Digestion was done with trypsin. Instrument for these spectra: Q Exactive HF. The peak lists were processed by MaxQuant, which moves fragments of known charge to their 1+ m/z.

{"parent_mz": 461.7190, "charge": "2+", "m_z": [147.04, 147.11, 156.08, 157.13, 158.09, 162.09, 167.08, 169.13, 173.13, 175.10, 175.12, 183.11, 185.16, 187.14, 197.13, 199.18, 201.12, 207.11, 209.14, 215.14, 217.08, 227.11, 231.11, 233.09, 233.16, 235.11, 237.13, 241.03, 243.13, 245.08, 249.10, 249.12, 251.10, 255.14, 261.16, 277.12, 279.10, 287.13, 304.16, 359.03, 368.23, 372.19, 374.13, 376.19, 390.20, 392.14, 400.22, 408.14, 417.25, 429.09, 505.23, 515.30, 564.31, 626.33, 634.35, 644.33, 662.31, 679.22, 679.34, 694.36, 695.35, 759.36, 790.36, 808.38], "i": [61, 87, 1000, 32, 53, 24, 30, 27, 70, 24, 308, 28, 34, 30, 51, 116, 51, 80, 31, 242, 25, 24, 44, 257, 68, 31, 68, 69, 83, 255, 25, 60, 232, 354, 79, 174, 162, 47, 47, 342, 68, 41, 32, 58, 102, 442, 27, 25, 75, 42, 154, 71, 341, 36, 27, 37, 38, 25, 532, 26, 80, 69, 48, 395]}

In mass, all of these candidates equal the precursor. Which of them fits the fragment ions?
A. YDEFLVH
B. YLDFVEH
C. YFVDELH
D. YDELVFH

The peptide is YDEFLVH (A). Matched b and y ions by option: 8 for A, 2 for B, 2 for C and 6 for D.

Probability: 0.99
Ions assigned:
  156.08 y(1)
  237.13 y(2)-H2O
  251.10 a(2)
  255.14 y(2)
  279.10 b(2)
  368.23 y(3)
  372.19 internal EFL-H2O
  374.13 internal DEF-H2O
  390.20 internal EFL
  392.14 internal DEF
  408.14 b(3)
  505.23 internal DEFL
  515.30 y(4)
  626.33 y(5)-H2O
  644.33 y(5)
  759.36 y(6)